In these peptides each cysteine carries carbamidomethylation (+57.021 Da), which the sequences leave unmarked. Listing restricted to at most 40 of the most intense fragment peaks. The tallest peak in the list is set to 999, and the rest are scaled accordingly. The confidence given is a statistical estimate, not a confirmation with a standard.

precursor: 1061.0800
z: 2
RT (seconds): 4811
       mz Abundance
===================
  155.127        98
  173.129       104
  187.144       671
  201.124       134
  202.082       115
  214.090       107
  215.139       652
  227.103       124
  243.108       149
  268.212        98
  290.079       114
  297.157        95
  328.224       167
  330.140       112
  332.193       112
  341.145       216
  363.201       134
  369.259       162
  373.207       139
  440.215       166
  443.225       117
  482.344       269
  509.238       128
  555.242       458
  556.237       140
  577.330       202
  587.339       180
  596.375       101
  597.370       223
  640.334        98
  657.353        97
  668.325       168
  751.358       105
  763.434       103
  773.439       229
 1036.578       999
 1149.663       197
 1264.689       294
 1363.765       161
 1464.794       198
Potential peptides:
  TILSNQTVDIPENVDITLK[Label:13C(6)15N(2)] | almost certain, 99%
Modified residues: a heavy SILAC label on K19 | Molecular formula: C86[13C]6H157N21[15N]2O33 | Calculated mass: 2120.1456 Da | Precursor mass error: -0.1 ppm | Share of listed intensity explained: 77% | Taxon: Homo sapiens | Precursor neutral mass: 2120.145 Da
Fragment matches: {"155.127": "y(1)+", "173.129": "int(LS-CO)", "187.144": "a(2)+", "201.124": "int(LS)", "202.082": "int(SN)", "215.139": "b(2)+", "227.103": "int(PE)", "243.108": "int(NQ)", "268.212": "y(2)+", "328.224": "b(3)+", "330.140": "int(SNQ)", "341.145": "int(PEN)", "369.259": "y(3)+", "440.215": "int(PENV)", "443.225": "int(LSNQ)", "482.344": "y(4)+", "555.242": "int(PENVD)", "597.370": "y(5)+", "640.334": "b(6)-NH3+", "657.353": "b(6)+", "668.325": "int(PENVDI)", "1036.578": "y(9)+", "1149.663": "y(10)+", "1264.689": "y(11)+", "1363.765": "y(12)+", "1464.794": "y(13)+"}

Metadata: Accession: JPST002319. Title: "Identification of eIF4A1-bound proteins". The sample under study is from Homo sapiens. Sample conditions: strain: HEK293; material: cells; extract: streptavidin pulldown; silac mix: light naive cells vs heavy SBP-tagged eIF4A1-expressing cells. The protease here was trypsin. Spectrometer: Q Exactive.